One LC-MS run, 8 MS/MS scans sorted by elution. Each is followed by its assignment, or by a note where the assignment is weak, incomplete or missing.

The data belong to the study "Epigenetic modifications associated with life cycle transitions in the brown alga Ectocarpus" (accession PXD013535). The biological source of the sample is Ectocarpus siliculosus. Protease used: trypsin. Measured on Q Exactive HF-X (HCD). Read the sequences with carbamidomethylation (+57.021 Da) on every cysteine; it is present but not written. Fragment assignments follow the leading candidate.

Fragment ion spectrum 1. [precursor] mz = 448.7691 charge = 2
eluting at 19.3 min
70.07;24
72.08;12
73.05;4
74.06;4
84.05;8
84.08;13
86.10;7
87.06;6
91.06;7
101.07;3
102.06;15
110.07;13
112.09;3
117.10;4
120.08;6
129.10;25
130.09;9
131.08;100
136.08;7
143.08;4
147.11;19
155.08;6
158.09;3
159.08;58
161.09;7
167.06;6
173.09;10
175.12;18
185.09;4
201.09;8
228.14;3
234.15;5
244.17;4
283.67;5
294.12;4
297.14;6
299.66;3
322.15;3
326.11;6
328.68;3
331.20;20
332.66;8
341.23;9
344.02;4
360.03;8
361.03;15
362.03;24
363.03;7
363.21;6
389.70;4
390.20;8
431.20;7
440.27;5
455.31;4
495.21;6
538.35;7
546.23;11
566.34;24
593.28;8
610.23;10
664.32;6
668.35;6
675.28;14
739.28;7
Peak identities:
147.11 → y1+
234.15 → y2+
331.20 → y3+
341.23 → b3+
566.34 → b5+
283.67 → b5++
129.10 → y1-H2O+
130.09 → y1-NH3+
538.35 → a5+
70.07 → immonium P
84.05 → immonium Q-NH3
84.08 → immonium K-NH3
86.10 → immonium L/I
101.07 → immonium Q
112.09 → immonium R-NH3
Candidate peptides:
* RLAPQPSK	toss-up

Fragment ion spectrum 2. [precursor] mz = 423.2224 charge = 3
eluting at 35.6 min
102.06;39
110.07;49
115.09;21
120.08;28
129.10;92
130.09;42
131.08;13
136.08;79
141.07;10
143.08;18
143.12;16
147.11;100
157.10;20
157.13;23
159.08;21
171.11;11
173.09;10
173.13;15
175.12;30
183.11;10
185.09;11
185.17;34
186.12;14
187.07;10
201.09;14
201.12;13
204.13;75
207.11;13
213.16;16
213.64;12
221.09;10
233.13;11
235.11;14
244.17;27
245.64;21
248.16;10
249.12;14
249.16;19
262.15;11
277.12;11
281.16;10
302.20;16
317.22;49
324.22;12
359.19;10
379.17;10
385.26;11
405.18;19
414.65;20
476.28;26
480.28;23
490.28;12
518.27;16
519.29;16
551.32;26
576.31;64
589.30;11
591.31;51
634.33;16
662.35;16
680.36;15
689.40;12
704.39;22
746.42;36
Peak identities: no assignments
Candidate peptides: none found

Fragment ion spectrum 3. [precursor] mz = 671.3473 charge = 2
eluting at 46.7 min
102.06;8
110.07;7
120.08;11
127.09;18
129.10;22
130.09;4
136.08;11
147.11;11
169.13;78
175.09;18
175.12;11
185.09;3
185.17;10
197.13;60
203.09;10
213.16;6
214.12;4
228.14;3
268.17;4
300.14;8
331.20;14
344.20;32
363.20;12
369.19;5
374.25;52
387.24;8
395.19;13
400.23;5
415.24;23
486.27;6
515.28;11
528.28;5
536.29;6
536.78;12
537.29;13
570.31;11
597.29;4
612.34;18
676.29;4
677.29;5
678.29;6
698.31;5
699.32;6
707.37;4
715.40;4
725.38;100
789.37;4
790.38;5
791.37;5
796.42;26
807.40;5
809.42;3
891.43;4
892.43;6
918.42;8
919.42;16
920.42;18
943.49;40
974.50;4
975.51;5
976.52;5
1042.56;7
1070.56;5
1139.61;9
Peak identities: no assignments
Candidate peptides: no peptide assigned

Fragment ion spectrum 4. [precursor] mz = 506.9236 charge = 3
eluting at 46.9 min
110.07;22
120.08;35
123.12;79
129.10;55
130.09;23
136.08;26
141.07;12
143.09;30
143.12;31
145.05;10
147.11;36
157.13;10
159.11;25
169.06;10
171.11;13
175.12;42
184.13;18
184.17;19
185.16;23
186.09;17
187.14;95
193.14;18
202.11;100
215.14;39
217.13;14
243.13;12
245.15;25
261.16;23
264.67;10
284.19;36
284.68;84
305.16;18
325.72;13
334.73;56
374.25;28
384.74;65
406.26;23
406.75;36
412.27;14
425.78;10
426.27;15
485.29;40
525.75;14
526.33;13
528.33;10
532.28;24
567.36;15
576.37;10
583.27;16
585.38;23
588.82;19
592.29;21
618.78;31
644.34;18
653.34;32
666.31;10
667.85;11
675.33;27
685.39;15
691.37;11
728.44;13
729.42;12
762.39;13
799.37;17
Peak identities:
147.11 → y1+
592.29 → y5+
762.39 → y7+
186.09 → b2+
129.10 → y1-H2O+
130.09 → y1-NH3+
169.06 → b2-NH3+
120.08 → immonium F
Candidate peptides:
* ANPFGAAQAVDTTQK	very likely

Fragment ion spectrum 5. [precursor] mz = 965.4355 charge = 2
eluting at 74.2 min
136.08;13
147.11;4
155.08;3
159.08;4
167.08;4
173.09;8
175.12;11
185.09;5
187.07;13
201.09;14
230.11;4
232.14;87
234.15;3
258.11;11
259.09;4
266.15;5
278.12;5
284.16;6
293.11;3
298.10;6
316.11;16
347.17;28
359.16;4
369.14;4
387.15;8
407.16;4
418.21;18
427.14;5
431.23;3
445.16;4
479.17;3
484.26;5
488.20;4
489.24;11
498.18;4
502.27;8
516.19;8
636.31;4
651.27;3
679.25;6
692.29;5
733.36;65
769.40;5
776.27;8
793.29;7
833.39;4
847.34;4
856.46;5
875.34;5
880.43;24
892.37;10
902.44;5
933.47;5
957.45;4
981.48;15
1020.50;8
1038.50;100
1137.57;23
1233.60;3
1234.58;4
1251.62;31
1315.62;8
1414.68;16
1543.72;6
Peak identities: no assignments
Candidate peptides: no reliable match

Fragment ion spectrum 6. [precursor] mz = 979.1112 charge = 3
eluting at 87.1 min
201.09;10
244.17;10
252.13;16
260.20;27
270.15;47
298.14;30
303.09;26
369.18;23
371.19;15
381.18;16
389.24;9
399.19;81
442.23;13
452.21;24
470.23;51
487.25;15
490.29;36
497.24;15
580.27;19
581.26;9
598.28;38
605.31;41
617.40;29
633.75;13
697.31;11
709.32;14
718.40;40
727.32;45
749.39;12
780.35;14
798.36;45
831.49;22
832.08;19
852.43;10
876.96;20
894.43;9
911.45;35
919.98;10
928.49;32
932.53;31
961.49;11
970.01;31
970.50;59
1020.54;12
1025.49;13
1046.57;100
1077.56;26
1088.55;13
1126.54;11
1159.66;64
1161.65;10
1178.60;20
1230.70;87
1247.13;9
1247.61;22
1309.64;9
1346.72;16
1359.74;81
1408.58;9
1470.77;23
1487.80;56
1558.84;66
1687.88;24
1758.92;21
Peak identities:
244.17 → y2+
749.39 → y6+
1020.54 → y9+
1077.56 → y10+
1178.60 → y11+
1309.64 → y12+
1408.58 → b14+
Candidate peptides:
* WTTFDGNSADNGAAFAMTGGTLTFQEPK	very likely
Probable second peptide in the scan: TPAEAQEAINTLLDTELK, 2+, precursor 979.01. Ions: y2+ 260.20, b3+ 270.15, y3+ 389.24, b4+ 399.19, b5+ 470.23, y4+ 490.29, b6+ 598.28, y5+ 605.31, y6+ 718.40, b7+ 727.32, b8+ 798.36, b9+ 911.45, y8+ 932.53, b10+ 1025.49, y9+ 1046.57, b11+ 1126.54, y10+ 1159.66, y11+ 1230.70, y12+ 1359.74, y13+ 1487.80, y14+ 1558.84, y15+ 1687.88, y16+ 1758.92

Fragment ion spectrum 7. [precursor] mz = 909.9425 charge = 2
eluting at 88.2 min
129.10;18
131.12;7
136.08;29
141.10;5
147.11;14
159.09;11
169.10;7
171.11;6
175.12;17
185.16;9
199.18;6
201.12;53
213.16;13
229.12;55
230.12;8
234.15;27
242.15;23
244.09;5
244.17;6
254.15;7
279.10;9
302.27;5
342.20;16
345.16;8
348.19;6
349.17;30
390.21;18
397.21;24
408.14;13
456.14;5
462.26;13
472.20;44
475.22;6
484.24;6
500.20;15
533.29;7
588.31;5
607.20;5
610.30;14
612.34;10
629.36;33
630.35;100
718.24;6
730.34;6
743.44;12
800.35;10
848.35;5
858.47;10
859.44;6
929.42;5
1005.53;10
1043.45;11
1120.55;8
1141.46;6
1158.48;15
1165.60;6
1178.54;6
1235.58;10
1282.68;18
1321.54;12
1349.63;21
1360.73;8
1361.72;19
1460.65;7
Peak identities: no assignments
Candidate peptides: unknown

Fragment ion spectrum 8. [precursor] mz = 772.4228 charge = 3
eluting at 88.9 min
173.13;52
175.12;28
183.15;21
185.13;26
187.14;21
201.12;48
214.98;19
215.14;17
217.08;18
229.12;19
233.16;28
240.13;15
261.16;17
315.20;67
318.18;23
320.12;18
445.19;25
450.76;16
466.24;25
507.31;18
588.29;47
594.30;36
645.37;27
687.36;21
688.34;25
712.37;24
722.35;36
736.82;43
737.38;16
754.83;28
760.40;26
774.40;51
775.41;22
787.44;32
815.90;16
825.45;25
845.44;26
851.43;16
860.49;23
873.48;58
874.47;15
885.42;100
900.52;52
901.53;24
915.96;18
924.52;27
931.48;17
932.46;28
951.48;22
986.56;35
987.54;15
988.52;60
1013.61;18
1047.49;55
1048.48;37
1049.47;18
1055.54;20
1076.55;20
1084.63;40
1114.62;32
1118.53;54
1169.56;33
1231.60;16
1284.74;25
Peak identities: no assignments
Candidate peptides: no confident match